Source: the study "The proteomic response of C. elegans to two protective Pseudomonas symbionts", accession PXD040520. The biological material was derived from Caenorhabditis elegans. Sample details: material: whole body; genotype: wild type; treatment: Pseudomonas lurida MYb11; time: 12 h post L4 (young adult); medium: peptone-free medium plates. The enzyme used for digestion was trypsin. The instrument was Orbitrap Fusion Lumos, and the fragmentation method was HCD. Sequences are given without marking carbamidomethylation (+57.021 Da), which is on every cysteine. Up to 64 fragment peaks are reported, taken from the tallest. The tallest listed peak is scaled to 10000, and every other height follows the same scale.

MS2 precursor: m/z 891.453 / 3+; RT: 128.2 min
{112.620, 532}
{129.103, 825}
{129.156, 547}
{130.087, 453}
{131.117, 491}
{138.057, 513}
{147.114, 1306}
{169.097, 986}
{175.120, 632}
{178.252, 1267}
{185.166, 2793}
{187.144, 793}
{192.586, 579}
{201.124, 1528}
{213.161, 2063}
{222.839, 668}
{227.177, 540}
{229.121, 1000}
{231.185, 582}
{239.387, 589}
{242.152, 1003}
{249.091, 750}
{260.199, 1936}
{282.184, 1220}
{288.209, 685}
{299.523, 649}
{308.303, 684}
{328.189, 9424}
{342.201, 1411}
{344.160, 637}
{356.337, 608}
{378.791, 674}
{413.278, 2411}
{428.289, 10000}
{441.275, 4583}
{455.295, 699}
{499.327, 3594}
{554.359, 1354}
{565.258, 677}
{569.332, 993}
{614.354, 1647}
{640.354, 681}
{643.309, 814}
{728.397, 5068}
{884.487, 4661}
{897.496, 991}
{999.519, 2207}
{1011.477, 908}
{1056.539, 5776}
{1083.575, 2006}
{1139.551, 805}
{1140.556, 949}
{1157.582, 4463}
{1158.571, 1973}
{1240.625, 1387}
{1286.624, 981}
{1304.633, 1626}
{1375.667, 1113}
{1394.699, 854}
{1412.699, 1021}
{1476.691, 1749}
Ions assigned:
ion	m/z
y(1)+ +K	147.114
y(2)+ +L	260.199
y(4)+ +PA	428.289
y(5)+ +A	499.327
y(6)+ +D	614.354
y(7)+ +N	728.397
y(9)+ +GV	884.487
y(10)+ +D	999.519
y(11)+ +G	1056.539
y(12)+ +T	1157.582
y(13)+ +M[Oxidation]	1304.633
y(14)+ +A	1375.667
b(2)+ +IV	213.161
b(3)+ +D	328.189
b(4)+ +I	441.275
b(5)+ +L	554.359
b(10)+	1083.575
y(1)-H2O+	129.103
y(1)-NH3+	130.087
y(12)-NH3+	1140.556
y(13)-CH4SO+	1240.625
y(13)-H2O+	1286.624
a(2)+	185.166
a(4)+	413.278
int AP	169.097
int DI-CO	201.124
int IL	227.177
int DI	229.121
int LQ	242.152
int M[Oxidation]T	249.091
int PAL	282.184
int QSQ	344.160
Candidates:
#1 IVDILQSQGEITAM[Oxidation]TGDGVNDAPALK (confidence 0.99)
Modified residues: oxidation on M14
Matched intensity: 77%
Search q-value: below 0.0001
From protein: Calcium-transporting ATPase (sca-1, G5EEK8)
Location: 688-713
Taxon: Caenorhabditis elegans
Stretches of unproven order: I1-V2, Q6-E10, I11-T12, G18-V19, P23-A24